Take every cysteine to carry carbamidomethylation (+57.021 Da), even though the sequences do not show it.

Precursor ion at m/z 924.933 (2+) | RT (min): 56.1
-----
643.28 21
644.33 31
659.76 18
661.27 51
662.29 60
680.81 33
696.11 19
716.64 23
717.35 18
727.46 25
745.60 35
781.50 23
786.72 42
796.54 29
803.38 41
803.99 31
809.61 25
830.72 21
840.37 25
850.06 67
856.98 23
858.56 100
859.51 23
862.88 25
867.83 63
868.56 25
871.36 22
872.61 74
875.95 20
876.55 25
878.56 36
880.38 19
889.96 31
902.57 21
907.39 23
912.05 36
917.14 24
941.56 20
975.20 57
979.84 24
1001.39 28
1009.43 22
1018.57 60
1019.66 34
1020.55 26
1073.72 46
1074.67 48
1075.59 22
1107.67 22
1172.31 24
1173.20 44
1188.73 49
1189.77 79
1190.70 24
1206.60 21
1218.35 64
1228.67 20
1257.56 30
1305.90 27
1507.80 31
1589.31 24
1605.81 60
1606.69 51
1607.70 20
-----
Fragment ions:
643.28 → y(6) or b(5)-H2O
644.33 → b(5)-NH3
661.27 → b(5)
727.46 → y(7)-NH3
871.36 → b(7)
1001.39 → b(8)-NH3
1018.57 → b(8)
1019.66 → b(8) iso1
1188.73 → y(11)
1206.60 → b(10)
1605.81 → b(14)
1606.69 → b(14) iso1
Plausible peptides:
1) CANWEPIFSTNSVVQP (confidence 0.80)
Neutral mass: 1847.851 Da

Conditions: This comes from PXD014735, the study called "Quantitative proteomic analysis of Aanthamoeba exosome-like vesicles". Sample: Acanthamoeba castellanii. Sample details: strain: ATCC 30010; material: extracellular vesicles from culture supernatant; medium: PYG medium (proteose peptone yeast extract glucose); extract: exosome-like vesicle protein, trypsin digest, desalted. The proteins were cleaved with trypsin. Instrument: LTQ Orbitrap (fragmentation by CID). Fragment m/z values are accurate only to about 0.5.